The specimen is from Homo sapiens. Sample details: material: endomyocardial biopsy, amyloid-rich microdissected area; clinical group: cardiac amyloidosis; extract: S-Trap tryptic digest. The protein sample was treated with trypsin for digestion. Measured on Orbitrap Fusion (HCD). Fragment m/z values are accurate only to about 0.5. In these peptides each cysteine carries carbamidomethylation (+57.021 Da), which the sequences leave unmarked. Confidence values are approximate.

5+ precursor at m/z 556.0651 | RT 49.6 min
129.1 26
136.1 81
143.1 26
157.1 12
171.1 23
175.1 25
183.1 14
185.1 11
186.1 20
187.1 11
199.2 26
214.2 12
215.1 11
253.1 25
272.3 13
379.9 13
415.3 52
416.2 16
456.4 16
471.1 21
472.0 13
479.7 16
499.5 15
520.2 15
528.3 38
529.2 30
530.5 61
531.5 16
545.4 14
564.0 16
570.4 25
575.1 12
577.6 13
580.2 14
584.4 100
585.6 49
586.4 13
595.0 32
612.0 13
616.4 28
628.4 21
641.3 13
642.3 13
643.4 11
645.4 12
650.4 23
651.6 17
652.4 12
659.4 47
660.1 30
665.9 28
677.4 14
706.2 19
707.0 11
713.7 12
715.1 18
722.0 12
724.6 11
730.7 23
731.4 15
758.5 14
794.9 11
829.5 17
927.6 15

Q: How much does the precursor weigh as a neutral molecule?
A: That works out to 2775.289 Da: (m/z − 1.00728) × 5.

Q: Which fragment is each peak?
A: 175.1 (y1 +R); 545.4 (y4 +ELQ); 616.4 (y5 +A); 758.5 (y6 +K(+14.02)); 379.9 (y6++); 829.5 (y7 +A); 415.3 (y7++); 595.0 (y10++ +ETE); 659.4 (y11++ +E); 253.1 (b2 +HD); 528.3 (b4 +CD); 641.3 (b5 +L); 520.2 (b8++ +LRE); 584.4 (b9++ +Q); 665.9 (b10++ +Y); 730.7 (b11++ +E); 794.9 (b12++ +E); 157.1 (y1-H2O); 530.5 (b12+++ or y9++); 136.1 (immonium Y)

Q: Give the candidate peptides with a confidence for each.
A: HDCDLLREQYEEETEAK(+14.02)AELQR (90%)

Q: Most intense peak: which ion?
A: For m/z 584.4, the assignment is b9++: the first 9 residues (HDCDLLREQ), charge 2+.

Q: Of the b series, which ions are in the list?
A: b2, b4, b5, b8, b9, b10, b11 and b12.

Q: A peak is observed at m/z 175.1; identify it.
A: Peak at m/z 175.1, assigned y1: the last residue (R), charge 1+.